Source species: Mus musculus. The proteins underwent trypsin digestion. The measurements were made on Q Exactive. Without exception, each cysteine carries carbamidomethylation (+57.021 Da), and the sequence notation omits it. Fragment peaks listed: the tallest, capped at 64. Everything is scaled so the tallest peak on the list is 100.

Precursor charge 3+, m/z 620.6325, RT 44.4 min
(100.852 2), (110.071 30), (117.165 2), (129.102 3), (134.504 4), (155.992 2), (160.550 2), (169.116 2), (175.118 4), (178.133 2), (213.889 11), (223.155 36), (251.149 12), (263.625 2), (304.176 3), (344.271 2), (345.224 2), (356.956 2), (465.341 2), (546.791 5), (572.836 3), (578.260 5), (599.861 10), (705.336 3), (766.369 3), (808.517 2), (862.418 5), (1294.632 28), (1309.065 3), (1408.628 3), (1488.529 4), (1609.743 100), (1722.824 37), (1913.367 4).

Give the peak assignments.
| m/z | ion |
|---|---|
| 110.07 | imm H |
| 175.12 | y1 |
| 223.16 | a2 |
| 251.15 | b2 |
| 304.18 | b3-H2O |
| 345.22 | y3 |
| 546.79 | y8++ |
| 705.34 | y11++ |
| 766.37 | y6 |
| 1294.63 | y10 |
| 1609.74 | y13 |
| 1722.82 | y14 |

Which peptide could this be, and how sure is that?
HIAEDSDRK(+42.01)YEEVAR, probability 0.99

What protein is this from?
Tropomyosin beta chain (Tpm2, P58774), residues 153 to 167.

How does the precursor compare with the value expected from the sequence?
The m/z calculates to 620.6343, so the error is -2.8 ppm.

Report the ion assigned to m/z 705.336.
Identity of m/z 705.336: y11++ - the last 11 residues (DSDRKYEEVAR), charge 2+.